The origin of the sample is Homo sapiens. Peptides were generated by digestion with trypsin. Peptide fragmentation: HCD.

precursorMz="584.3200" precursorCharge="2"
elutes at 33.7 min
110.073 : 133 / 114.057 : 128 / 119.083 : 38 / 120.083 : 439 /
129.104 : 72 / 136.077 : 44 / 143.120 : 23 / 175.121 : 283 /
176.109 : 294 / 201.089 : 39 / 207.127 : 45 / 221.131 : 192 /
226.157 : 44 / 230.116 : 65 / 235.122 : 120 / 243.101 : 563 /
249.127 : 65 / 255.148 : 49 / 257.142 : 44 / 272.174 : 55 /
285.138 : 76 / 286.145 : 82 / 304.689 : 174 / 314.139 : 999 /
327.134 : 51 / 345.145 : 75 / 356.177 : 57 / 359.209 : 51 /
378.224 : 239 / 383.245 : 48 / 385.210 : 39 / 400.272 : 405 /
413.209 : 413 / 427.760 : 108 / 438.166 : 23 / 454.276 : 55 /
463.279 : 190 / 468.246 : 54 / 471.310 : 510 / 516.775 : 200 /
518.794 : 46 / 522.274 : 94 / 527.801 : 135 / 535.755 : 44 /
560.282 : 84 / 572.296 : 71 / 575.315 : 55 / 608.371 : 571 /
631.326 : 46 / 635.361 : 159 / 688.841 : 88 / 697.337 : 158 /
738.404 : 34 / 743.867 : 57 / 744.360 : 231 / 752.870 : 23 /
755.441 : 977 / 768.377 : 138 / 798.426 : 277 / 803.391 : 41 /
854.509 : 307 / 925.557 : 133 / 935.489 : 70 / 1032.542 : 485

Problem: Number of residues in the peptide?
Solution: The peptide is 10 residues long.

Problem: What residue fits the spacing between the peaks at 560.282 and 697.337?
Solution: Gap of 137.055 observed, consistent with residue mass 137.059 for histidine (H).

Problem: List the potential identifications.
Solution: [Acetyl]-AEAVFHAPKR
Assignment confidence: 0.99
Lower-ranked matches: n/a

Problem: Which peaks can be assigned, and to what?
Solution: 175.12 [y1], 400.27 [y3], 471.31 [y4], 608.37 [y5], 304.69 [y5^2], 755.44 [y6], 378.22 [y6^2], 854.51 [y7], 427.76 [y7^2], 925.56 [y8], 463.28 [y8^2], 527.80 [y9^2], 114.06 [b1], 243.10 [b2], 314.14 [b3], 413.21 [b4], 560.28 [b5], 697.34 [b6], 768.38 [b7], 383.25 [y3-NH3], 518.79 [y9-H2O^2], 286.15 [a3], 575.32 [precursor-H2O^2], 201.09 [internal-EA], 226.16 [internal-PK], 257.14 [internal-FH-CO], 285.14 [internal-FH], 356.18 [internal-FHA], 110.07 [imm(H)], 120.08 [imm(F)]

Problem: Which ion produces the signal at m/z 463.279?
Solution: m/z 463.279 is y8^2: the last 8 residues (AVFHAPKR), charge 2+.

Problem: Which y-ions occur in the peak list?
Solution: y1, y3, y4, y5, y6, y7, y8 and y9.

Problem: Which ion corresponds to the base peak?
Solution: The peak at m/z 314.139 is the ion b3, which here means the first 3 residues (AEA), charge 1+.

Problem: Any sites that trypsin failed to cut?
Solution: Missed after K9; count 1.